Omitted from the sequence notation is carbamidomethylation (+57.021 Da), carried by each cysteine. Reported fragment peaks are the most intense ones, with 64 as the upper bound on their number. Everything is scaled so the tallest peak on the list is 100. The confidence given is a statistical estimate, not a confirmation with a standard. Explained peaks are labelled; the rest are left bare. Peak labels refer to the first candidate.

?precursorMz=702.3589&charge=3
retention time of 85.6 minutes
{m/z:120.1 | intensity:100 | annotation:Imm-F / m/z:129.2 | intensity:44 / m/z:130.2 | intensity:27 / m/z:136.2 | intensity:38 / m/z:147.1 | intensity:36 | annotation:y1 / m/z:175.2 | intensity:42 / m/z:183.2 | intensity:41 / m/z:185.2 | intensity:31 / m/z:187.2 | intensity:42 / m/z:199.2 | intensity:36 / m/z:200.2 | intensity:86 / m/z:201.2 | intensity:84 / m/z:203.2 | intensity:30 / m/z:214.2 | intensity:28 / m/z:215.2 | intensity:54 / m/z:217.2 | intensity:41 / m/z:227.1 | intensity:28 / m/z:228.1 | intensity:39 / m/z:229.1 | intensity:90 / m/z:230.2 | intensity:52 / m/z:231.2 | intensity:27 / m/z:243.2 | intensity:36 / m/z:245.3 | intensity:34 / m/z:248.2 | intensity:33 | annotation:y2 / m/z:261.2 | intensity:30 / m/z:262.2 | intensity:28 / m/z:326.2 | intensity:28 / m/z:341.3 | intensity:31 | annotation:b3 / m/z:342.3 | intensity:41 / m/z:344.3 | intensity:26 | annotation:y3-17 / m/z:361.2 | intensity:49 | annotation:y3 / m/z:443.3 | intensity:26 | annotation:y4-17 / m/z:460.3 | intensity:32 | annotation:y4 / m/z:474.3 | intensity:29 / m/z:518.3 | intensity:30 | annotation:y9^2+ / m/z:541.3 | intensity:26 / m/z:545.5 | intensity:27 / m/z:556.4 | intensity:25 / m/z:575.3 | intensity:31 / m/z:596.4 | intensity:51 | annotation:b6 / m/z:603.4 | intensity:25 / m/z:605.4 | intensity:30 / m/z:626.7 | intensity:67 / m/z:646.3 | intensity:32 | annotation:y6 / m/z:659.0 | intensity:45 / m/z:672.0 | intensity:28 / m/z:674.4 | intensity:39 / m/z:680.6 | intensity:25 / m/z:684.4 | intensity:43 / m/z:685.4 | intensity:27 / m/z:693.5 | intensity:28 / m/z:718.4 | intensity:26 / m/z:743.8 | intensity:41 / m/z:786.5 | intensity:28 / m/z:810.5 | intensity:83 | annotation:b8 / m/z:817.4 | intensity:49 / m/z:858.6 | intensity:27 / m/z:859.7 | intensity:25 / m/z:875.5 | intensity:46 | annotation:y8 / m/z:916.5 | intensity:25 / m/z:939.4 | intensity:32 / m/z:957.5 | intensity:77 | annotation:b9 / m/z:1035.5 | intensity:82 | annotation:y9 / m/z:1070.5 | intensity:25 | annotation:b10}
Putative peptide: KPDAALVDFLCDNADVITK (prob. 99%)
Modifications: only the fixed ones | Elemental formula: C92H149N23O31S | Monoisotopic mass: 2104.0511 Da | Error: +1.8 ppm | Matched intensity: 30% | Observed mass: 2104.055 Da | Residues the ladder does not order: K1-D3, A4-L6, V7-D8, D12-N13, A14-D15

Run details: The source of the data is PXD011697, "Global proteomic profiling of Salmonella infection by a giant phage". Derived from Salmonella phage SPN3US. The digesting enzyme was trypsin. The spectra were recorded on Orbitrap Fusion Lumos. Fragment masses are of low resolution, good to about 0.5 m/z.